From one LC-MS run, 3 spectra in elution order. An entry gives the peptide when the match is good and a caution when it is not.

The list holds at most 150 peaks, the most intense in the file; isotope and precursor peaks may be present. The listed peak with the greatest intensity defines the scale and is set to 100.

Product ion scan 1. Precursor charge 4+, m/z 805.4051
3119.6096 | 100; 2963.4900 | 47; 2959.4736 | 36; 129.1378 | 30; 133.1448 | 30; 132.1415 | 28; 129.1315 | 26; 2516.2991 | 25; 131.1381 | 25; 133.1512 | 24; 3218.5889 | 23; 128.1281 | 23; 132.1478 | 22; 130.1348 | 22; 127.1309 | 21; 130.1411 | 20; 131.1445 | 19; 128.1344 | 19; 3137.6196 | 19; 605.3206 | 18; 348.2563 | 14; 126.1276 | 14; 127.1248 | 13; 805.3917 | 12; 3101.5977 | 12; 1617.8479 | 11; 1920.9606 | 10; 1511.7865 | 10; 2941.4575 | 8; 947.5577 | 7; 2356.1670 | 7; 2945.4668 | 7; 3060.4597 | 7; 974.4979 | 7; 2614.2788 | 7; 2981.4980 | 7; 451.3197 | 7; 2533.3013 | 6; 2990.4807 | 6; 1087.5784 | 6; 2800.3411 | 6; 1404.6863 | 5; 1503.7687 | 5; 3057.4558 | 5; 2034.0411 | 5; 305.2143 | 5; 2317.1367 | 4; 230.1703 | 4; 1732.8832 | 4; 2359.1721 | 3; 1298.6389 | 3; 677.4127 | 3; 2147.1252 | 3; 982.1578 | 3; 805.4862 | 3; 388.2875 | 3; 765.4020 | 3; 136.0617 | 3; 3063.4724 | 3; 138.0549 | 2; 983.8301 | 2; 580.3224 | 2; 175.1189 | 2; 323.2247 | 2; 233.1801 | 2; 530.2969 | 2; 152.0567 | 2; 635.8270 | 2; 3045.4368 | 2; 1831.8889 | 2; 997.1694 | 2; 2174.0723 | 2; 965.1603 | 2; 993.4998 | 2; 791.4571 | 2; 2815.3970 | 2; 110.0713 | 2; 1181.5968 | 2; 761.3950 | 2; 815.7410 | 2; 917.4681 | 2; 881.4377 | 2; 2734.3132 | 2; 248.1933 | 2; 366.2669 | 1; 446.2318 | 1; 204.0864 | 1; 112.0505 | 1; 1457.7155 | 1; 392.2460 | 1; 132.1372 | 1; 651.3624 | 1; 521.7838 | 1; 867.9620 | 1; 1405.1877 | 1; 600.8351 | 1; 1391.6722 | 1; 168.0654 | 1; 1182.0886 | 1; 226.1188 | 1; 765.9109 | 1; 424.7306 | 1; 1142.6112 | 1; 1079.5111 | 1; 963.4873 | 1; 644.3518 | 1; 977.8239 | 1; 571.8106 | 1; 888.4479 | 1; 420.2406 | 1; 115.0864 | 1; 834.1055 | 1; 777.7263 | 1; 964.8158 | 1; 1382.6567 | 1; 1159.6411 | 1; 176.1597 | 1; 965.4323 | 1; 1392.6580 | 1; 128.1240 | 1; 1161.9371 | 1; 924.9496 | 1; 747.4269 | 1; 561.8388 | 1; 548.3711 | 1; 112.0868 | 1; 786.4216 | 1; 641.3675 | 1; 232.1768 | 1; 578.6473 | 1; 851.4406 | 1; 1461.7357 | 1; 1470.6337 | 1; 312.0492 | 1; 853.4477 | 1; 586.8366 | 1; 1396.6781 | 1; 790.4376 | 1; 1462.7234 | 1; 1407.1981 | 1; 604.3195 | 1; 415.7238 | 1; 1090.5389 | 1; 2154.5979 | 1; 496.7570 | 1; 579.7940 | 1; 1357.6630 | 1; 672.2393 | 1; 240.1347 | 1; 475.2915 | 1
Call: [TMTpro]-NADSRGS[Phospho]LISTDSGNSLPDRNPEK[TMTpro]
ID confidence: near certain, 98%
Other possibilities: nothing close
Modifications: a TMTpro tag on the N-terminus, phosphorylation on S7 and a TMTpro tag on K24
Monoisotopic mass: 3217.5862 Da
Cleavages seen: 14 of 23
Species: Rattus norvegicus
Order not shown by the fragments: A2-D3, S4-R5, G6-S7, S13-L17, P18-D19, P22-E23
Fragment assignments:
- y1, 451.3197
- y3, 677.4127
- y4, 791.4571
- y5, 947.5577
- y7, 1159.6411
- y7 2+, 580.3224
- y12, 1617.8479
- y13, 1732.8832
- y14 2+, 917.4681
- y15, 1920.9606
- y16, 2034.0411
- y17, 2147.1252
- y21, 2614.2788
- y23, 2800.3411
- b3, 605.3206
- b5 2+, 424.7306
- b9, 1298.6389
- y7-NH3, 1142.6112
- y7-NH3 2+, 571.8106
- y21-H3PO4, 2516.2991
- y23-H2O 2+, 1391.6722
- b5-H2O 2+, 415.7238
- b6-NH3, 888.4479
- b7-H3PO4, 974.4979
- b8-H3PO4, 1087.5784
- b9-H3PO4 2+, 600.8351
- b10-H3PO4 2+, 644.3518
- b12-H3PO4, 1503.7687
- b15-H3PO4 2+, 881.4377
- b16-H3PO4 2+, 924.9496
- b16-NH3 2+, 965.4323
- b19-H3PO4, 2174.0723
- p, 3218.5889
- imm. R-NH3, 112.0868
- intact tag, 305.2143
- tag reporter, 126.1276
- tag reporter, 127.1248
- tag reporter, 127.1309
- tag reporter, 128.1240
- tag reporter, 128.1281
- tag reporter, 128.1344
- tag reporter, 129.1315
- tag reporter, 129.1378
- tag reporter, 130.1348
- tag reporter, 130.1411
- tag reporter, 131.1381
- tag reporter, 131.1445
- tag reporter, 132.1372
- tag reporter, 132.1415
- tag reporter, 132.1478
- tag reporter, 133.1448
- tag reporter, 133.1512

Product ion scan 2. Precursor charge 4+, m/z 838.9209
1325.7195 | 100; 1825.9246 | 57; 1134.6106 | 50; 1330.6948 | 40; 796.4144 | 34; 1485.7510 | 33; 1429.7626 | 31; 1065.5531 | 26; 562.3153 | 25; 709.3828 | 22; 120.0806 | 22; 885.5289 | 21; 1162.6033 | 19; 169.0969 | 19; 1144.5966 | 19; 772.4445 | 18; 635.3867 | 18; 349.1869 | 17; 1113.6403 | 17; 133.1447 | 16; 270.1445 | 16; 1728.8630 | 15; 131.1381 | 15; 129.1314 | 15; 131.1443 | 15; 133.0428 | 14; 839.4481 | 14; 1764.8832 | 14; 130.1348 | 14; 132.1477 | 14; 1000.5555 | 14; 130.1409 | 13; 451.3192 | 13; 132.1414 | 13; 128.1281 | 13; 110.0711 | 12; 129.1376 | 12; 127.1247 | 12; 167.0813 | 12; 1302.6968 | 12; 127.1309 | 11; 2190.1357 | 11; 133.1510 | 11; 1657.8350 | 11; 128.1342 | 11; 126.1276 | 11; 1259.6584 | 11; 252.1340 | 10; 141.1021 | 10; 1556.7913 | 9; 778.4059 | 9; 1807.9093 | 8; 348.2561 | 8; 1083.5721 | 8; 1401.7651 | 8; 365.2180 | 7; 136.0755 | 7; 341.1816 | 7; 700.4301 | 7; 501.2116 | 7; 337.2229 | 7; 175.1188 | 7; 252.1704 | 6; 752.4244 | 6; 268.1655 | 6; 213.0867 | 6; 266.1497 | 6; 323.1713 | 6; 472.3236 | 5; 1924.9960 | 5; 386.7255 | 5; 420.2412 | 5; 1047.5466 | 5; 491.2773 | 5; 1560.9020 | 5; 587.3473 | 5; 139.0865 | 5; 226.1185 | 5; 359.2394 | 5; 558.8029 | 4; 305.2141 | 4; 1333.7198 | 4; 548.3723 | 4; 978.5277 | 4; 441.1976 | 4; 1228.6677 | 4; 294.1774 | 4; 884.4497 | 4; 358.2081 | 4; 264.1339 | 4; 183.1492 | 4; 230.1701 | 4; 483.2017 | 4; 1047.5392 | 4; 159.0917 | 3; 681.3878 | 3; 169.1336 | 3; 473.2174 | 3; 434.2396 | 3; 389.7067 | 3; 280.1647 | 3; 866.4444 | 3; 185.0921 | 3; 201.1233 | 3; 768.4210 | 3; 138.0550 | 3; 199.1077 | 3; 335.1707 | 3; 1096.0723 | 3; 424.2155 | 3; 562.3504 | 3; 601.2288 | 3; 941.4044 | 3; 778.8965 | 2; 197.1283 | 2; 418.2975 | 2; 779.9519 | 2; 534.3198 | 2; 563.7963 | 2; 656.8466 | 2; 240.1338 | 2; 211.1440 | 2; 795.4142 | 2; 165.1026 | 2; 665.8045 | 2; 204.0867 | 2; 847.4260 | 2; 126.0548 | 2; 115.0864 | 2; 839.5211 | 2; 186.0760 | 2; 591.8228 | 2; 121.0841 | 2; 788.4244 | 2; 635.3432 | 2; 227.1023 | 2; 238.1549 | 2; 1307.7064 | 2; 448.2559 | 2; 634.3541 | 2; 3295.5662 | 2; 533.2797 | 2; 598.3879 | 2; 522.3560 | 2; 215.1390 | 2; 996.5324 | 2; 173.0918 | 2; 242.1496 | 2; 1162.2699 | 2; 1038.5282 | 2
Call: [TMTpro]-DAAFSSLS[Phospho]PPAVPATAC[Carbamidomethyl]PDLDLHYLALR
ID confidence: toss-up, 50%
Other possibilities: [TMTpro]-DAAFSS[Phospho]LSPPAVPATAC[Carbamidomethyl]PDLDLHYLALR (toss-up, 40%); [TMTpro]-DAAFS[Phospho]SLSPPAVPATAC[Carbamidomethyl]PDLDLHYLALR (long shot, 5%)
Positional isomers that this scan does not fully resolve.
Species: Rattus norvegicus
Fragment assignments, taking the likeliest candidate:
- y1, 175.1188
- y3, 359.2394
- y4, 472.3236
- y5, 635.3867
- y6, 772.4445
- y6 2+, 386.7255
- y7, 885.5289
- y8, 1000.5555
- y9, 1113.6403
- y10, 1228.6677
- y11, 1325.7195
- y12, 1485.7510
- y13, 1556.7913
- y13 2+, 778.8965
- y14, 1657.8350
- y15, 1728.8630
- y16, 1825.9246
- y17, 1924.9960
- y20, 2190.1357
- b1, 420.2412
- b2, 491.2773
- b3, 562.3153
- b4, 709.3828
- b5, 796.4144
- b7, 996.5324
- y11-H2O, 1307.7064
- y16-H2O, 1807.9093
- y19-NH3 2+, 1038.5282
- b5-H2O, 778.4059
- b7-H2O, 978.5277
- b8-H3PO4, 1065.5531
- b9-H3PO4, 1162.6033
- b10-H3PO4, 1259.6584
- b11-H3PO4, 1330.6948
- b12-H3PO4, 1429.7626
- a3, 534.3198
- a4, 681.3878
- a5, 768.4210
- internal PA-CO, 141.1021
- internal PA, 169.0969
- internal VP-CO, 169.1336
- internal AT, 173.0918
- internal PD-CO, 185.0921
- internal VP, 197.1283
- internal SL, 201.1233
- internal PD, 213.0867
- internal PAT-H2O, 252.1340
- internal PPA, 266.1497
- internal PAV, 268.1655
- internal PAT, 270.1445
- internal PATA, 341.1816
- internal PPAV, 365.2180
- internal PDLD, 441.1976
- internal PATAC[Carbamidomethyl], 501.2116
- imm. H, 110.0711
- imm. F, 120.0806
- imm. C(cam), 133.0428
- imm. Y, 136.0755
- intact tag, 305.2141
- tag reporter, 126.1276
- tag reporter, 127.1247
- tag reporter, 127.1309
- tag reporter, 128.1281
- tag reporter, 128.1342
- tag reporter, 129.1314
- tag reporter, 129.1376
- tag reporter, 130.1348
- tag reporter, 130.1409
- tag reporter, 131.1381
- tag reporter, 131.1443
- tag reporter, 132.1414
- tag reporter, 132.1477
- tag reporter, 133.1447
- tag reporter, 133.1510
- imm. F M+1, 121.0841

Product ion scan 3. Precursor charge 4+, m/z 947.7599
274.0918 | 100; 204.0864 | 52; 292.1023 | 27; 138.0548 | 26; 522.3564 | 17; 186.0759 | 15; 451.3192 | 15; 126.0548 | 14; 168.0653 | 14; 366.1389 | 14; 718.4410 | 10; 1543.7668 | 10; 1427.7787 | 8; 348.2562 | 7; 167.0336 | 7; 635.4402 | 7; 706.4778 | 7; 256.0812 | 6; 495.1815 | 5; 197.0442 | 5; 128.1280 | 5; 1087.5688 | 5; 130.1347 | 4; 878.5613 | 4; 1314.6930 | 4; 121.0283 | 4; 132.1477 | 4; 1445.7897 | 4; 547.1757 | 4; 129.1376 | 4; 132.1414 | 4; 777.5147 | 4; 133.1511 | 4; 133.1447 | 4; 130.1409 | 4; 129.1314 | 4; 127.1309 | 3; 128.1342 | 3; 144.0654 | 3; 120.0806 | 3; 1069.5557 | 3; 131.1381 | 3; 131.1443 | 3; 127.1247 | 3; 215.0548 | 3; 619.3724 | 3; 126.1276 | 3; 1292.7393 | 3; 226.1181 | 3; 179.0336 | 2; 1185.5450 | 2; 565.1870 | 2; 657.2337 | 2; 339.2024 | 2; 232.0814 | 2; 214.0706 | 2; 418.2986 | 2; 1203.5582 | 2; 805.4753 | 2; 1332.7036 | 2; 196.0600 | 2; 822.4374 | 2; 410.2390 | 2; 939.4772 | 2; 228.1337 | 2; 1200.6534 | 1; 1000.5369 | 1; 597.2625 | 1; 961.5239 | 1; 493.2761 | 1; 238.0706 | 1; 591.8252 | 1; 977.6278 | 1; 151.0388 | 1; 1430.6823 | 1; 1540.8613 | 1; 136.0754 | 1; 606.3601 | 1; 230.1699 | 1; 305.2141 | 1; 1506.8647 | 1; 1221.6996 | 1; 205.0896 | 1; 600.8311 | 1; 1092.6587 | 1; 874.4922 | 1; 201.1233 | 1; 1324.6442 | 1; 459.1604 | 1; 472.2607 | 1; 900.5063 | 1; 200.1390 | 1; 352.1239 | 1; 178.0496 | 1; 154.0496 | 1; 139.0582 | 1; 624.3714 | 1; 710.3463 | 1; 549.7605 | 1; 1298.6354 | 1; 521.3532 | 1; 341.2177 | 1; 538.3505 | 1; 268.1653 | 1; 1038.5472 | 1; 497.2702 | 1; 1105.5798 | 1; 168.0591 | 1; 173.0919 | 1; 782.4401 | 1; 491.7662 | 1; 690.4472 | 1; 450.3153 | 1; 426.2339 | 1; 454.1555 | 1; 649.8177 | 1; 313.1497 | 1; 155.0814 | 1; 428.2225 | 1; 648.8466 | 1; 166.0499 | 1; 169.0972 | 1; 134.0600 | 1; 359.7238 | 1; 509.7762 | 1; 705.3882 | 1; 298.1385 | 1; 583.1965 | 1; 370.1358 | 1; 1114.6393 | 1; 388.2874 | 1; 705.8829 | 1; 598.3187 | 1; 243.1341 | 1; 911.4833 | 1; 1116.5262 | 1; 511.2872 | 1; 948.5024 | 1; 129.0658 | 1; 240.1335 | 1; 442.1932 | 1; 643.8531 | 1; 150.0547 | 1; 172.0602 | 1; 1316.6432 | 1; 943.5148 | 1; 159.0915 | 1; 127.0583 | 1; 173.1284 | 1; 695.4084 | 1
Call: [TMTpro]-LSNVSS[Phospho]SGSINLLESPQLATLAEDVTAALAK[TMTpro]
ID confidence: toss-up, 55%
Other possibilities: [TMTpro]-LSNVSSS[Phospho]GSINLLESPQLATLAEDVTAALAK[TMTpro] (long shot, 35%); [TMTpro]-LSNVSSSGS[Phospho]INLLESPQLATLAEDVTAALAK[TMTpro] (long shot, 5%)
Positional isomers that this scan does not fully resolve.
Species: Rattus norvegicus
Fragment assignments, taking the likeliest candidate:
- y1, 451.3192
- y2, 522.3564
- y3, 635.4402
- y4, 706.4778
- y5, 777.5147
- y6, 878.5613
- y7, 977.6278
- y8, 1092.6587
- y9, 1221.6996
- y10, 1292.7393
- y12, 1506.8647
- b1, 418.2986
- b3, 619.3724
- b4, 718.4410
- b5, 805.4753
- b8, 1116.5262
- b9, 1203.5582
- b10, 1316.6432
- b11, 1430.6823
- b12, 1543.7668
- b6-H3PO4, 874.4922
- b7-H3PO4, 961.5239
- b9-H3PO4, 1105.5798
- b9-H2O, 1185.5450
- b10-H2O, 1298.6354
- b11-H3PO4, 1332.7036
- b12-H3PO4, 1445.7897
- a4, 690.4472
- internal SPQ, 313.1497
- internal PQL, 339.2024
- internal INL, 341.2177
- internal PQLA, 410.2390
- internal SPQL, 426.2339
- internal ESPQ, 442.1932
- internal PQLAT, 511.2872
- internal PQLATL, 624.3714
- intact tag, 305.2141
- tag reporter, 126.1276
- tag reporter, 127.1247
- tag reporter, 127.1309
- tag reporter, 128.1280
- tag reporter, 128.1342
- tag reporter, 129.1314
- tag reporter, 129.1376
- tag reporter, 130.1347
- tag reporter, 130.1409
- tag reporter, 131.1381
- tag reporter, 131.1443
- tag reporter, 132.1414
- tag reporter, 132.1477
- tag reporter, 133.1447
- tag reporter, 133.1511

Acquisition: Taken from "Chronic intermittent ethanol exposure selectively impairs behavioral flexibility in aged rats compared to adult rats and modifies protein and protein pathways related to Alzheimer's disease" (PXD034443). Sampled organism(s): Rattus norvegicus. Conditions of this sample: material: hippocampus; time: aged (70 weeks old at start); extract: phosphopeptide enrichment; tmt mix: ethanol gavage and water gavage rats; fraction: 5. The sample was digested using trypsin. Note that the instrument was Q Exactive HF.